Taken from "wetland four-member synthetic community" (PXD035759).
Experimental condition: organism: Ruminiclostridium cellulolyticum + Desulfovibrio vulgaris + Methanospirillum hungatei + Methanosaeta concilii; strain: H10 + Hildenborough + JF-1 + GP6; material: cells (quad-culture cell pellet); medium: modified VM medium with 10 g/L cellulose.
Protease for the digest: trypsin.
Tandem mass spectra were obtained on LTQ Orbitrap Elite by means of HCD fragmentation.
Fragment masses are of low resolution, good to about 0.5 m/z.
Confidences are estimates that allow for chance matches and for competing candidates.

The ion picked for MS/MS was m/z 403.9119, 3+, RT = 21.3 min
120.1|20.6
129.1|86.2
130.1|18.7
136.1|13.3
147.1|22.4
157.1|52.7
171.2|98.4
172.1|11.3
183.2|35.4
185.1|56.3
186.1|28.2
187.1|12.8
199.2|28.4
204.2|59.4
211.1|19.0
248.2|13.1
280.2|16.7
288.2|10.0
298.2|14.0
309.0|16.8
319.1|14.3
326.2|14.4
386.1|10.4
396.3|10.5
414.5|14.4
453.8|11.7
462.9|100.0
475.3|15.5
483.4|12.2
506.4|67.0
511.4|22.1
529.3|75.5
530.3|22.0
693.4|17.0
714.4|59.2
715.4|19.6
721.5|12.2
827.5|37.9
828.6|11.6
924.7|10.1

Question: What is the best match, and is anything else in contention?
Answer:
1) VVSPLGKPLDGK - confident

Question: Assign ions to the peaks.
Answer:
ion	m/z
y1-H2O	129.1
y1	147.1
a2	171.2
b2	199.2
y2	204.2
y9(3+)	309.0
y3	319.1
y8(2+)	414.5
y9-H2O(2+)	453.8
y9(2+)	462.9
y10(2+)	506.4
y5-H2O	511.4
y5	529.3
y5 M+1	530.3
y7	714.4
y7 M+1	715.4
y8	827.5
y8 M+1	828.6
y9	924.7